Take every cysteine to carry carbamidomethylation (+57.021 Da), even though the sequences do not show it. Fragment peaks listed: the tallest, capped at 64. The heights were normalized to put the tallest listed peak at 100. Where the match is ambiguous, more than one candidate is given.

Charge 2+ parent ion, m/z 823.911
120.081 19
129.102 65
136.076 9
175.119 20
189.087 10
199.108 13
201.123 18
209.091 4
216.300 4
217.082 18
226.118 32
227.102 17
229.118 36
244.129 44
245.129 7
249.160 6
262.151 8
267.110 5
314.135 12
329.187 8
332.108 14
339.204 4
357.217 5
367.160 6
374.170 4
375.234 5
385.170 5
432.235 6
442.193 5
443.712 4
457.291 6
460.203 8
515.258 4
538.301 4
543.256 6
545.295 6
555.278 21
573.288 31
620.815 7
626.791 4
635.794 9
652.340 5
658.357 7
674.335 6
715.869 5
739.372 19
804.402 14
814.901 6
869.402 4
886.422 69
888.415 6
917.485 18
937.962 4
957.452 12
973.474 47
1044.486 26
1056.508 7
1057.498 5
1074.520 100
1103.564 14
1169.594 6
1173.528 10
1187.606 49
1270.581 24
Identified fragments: 1074.520 -> y9+, 1187.606 -> y10+, 973.474 -> y8+, 244.129 -> internal-DK, 573.288 -> b5+, 555.278 -> b5-H2O+, 175.119 -> y1+, 120.081 -> immonium F, 739.372 -> y6+, 201.123 -> internal-IS, 217.082 -> b2+, 332.108 -> b3+, 189.087 -> a2+, 136.076 -> immonium Y, 262.151 -> y2+, 460.203 -> b4+, 658.357 -> y11++, 1056.508 -> y9-H2O+, 814.901 -> precursor-H2O++, 674.335 -> b6+, 545.295 -> a5+, 1169.594 -> y10-H2O+, 715.869 -> y12++, 652.340 -> y5+, 375.234 -> y3+, 442.193 -> b4-H2O+, 1057.498 -> y9-NH3+, 538.301 -> y4+
Putative IDs:
  SEDKLTSFSNYISR: 0.90
Theoretical neutral mass: 1645.7948 Da
Matched intensity: 51%
Backbone bonds with an ion: 11 of 13
Protein's organism: Echinococcus multilocularis
Stretches of unproven order: S1-E2, S7-F8
Likely co-fragmented peptide: YLEHWLSMEKPGR, charge 2, m/z 823.41; its peaks: 457.291 -> y4+, 543.256 -> b4+, 804.402 -> y7+, 917.485 -> y8+, 1103.564 -> y9+

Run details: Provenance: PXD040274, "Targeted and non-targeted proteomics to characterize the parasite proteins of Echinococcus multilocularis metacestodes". The sample under study is from Echinococcus multilocularis. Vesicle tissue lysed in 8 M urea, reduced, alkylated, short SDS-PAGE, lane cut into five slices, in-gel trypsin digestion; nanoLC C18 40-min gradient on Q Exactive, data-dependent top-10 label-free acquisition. Sample details: material: metacestode vesicle tissue; method: nanoLC C18, Q Exactive, data-dependent label-free. Proteolytic enzyme: trypsin. Fragmentation used: HCD.